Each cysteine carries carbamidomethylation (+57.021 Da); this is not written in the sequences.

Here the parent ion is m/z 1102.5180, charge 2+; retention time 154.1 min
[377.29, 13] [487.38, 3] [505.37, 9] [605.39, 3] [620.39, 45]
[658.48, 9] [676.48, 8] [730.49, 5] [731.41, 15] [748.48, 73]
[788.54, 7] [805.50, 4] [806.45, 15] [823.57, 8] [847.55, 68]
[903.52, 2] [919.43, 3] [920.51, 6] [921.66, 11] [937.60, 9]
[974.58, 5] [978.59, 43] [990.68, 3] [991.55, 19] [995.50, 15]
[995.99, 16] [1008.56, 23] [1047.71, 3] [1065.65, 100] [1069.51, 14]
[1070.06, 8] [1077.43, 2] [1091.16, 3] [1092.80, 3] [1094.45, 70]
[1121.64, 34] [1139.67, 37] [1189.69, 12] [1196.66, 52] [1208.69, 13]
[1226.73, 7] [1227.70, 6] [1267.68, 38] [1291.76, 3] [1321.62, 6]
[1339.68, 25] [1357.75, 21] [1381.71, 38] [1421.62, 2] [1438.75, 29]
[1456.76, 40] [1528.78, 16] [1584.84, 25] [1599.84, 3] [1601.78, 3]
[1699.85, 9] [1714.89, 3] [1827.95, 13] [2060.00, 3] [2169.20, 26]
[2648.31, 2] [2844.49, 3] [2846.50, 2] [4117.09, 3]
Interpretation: TLFENAFNAMSMVQDQTEK 0.99
Mods: none
Formula: C94H146N24O33S2
Theoretical neutral mass: 2202.9926 Da
Error: +13.1 ppm
Measured neutral mass: 2203.021 Da
Residues the ladder does not order: T1-L2, F3-N5, T17-K19
Peak labels:
377.29 y3
505.37 y4
620.39 y5
748.48 y6
847.55 y7
978.59 y8
1065.65 y9
1196.66 y10
1267.68 y11
1381.71 y12
1528.78 y13
1599.84 y14
995.50 y17^2+
605.39 b5
676.48 b6
823.57 b7
937.60 b8
1008.56 b9
1139.67 b10
1226.73 b11
1357.75 b12
1456.76 b13
1584.84 b14
1699.85 b15
1827.95 b16
487.38 y4-H2O
730.49 y6-H2O
731.41 y6-NH3
1047.71 y9-H2O
658.48 b6-H2O
805.50 b7-H2O
806.45 b7-NH3
919.43 b8-H2O
920.51 b8-NH3
990.68 b9-H2O
991.55 b9-NH3
1121.64 b10-H2O
1208.69 b11-H2O
1339.68 b12-H2O
1438.75 b13-H2O
1094.45 p-NH3^2+
1227.70 b11 13C

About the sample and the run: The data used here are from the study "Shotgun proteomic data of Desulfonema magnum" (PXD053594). The sample was obtained from Desulfonema magnum str. Montpellier. Sample details: material: cells; medium: propionate; extract: whole-cell lysate, in-solution tryptic digest (shotgun). Protease for the digest: trypsin. The instrument used was Bruker Daltonics amaZon series. The fragment scans are low resolution (about ±0.5 m/z).